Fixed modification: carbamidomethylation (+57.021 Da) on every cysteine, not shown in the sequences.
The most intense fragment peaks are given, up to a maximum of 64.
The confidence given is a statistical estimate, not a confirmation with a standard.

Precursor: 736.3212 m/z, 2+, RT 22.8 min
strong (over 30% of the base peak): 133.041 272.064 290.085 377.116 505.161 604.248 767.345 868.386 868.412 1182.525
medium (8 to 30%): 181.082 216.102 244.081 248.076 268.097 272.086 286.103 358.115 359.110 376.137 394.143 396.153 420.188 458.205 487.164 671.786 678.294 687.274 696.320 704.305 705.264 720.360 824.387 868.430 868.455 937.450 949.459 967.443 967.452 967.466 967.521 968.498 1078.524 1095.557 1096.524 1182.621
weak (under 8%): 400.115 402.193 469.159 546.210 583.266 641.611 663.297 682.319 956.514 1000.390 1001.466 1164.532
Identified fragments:
696.320	y6
767.345	y7 +A
868.412	y8 +T
967.466	y9 +V
1095.557	y10 +Q
290.085	b2 +[Acetyl]-SC
377.116	b3 +S
604.248	b5 +QV
402.193	y4-H2O
949.459	y9-H2O
1078.524	y10-NH3
1164.532	y11-H2O
583.266	y11-NH3++
663.297	y12-NH3++
359.110	b3-H2O
487.164	b4-H2O
687.274	b6-H2O
Suggested sequence: [Acetyl]-SCSQVTAEFSGEK 0.99
Molecular formula: C60H94N16O25S | Mass error: -1.2 ppm | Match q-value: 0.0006 | Precursor neutral mass: 1470.628 Da

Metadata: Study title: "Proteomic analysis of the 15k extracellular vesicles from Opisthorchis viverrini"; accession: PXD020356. Organism: Opisthorchis viverrini. 15k EVs trypsin-shaved for surface peptides; sonicated to release cargo; pellet solubilised in Triton X-100/SDS for membrane proteins; SDS-PAGE in-gel digestion; Zip-Tip desalting; nanoLC C18 3-40% acetonitrile gradient; TripleTOF 6600 positive-mode IDA. Conditions of this sample: material: extracellular vesicles pelleting at 15,000 g (microvesicles); extract: EV cargo (luminal) proteins. Proteolytic enzyme: trypsin. Which instrument? TripleTOF 6600.